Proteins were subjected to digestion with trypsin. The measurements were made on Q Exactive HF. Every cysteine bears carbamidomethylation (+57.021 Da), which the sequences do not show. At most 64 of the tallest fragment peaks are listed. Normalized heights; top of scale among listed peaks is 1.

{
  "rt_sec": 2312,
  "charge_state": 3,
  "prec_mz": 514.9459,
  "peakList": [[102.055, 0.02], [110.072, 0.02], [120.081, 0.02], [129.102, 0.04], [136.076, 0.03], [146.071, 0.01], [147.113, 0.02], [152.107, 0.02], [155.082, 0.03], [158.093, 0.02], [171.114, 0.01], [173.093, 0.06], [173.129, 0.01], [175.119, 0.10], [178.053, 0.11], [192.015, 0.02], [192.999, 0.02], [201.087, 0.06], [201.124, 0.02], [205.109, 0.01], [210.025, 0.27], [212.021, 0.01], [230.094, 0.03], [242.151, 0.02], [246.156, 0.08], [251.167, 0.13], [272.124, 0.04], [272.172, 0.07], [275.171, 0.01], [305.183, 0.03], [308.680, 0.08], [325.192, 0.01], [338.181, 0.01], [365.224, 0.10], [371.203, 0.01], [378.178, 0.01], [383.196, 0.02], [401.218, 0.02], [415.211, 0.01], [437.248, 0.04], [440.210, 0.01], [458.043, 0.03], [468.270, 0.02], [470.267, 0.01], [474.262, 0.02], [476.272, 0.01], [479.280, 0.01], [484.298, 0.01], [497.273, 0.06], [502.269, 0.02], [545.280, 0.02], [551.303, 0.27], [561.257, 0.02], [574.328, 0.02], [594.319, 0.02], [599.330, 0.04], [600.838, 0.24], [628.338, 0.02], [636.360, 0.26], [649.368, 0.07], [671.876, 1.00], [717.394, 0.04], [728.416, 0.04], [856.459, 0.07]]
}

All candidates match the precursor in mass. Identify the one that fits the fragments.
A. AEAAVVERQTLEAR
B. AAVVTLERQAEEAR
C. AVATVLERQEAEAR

A fits best. b and y ions matched in the spectrum: 10 for A, 3 for B and 4 for C.

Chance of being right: 0.99
Identified fragments:
y1: 175.119
y2: 246.156
y6: 717.394
y7^2+: 437.248
y9^2+: 551.303
y10^2+: 600.838
y11^2+: 636.360
y12^2+: 671.876
b2: 201.087
b3: 272.124
y1-17: 158.093
y7-17: 856.459
a2: 173.093
internal-AV: 171.114
internal-AAV: 242.151
immonium E: 102.055